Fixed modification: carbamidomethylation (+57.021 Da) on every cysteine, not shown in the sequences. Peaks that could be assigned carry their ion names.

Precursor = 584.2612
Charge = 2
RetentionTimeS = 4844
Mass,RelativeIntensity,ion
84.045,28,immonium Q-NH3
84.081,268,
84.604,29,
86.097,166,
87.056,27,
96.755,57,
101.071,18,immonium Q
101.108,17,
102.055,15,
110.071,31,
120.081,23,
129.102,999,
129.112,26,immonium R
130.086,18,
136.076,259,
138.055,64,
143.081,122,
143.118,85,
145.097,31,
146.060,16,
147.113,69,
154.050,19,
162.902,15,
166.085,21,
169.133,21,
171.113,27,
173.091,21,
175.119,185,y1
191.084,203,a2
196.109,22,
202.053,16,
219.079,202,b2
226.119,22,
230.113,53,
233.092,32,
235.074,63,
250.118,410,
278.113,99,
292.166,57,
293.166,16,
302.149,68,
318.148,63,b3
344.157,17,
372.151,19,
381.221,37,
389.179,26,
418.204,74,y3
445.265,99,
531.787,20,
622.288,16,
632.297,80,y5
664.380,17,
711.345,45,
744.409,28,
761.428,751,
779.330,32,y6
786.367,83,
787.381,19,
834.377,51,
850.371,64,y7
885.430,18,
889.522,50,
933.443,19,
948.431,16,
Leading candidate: SMVAM[+15.9949]VDQDR
Assignment confidence: 0.99
Not ruled out: none
Modified residues: oxidation on M5
Formula: C45H78N14O18S2
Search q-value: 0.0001
Protein match: Calpain-3 (TRIADDRAFT_63582, B3RJS5)
Order not fixed by the main ion series: S1-M2, V6-D7, Q8-D9

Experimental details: Organism of origin: Trichoplax sp. H2. Sample details: material: whole animals. Proteolysis: trypsin. MS2 spectra: HCD, acquired on Q Exactive.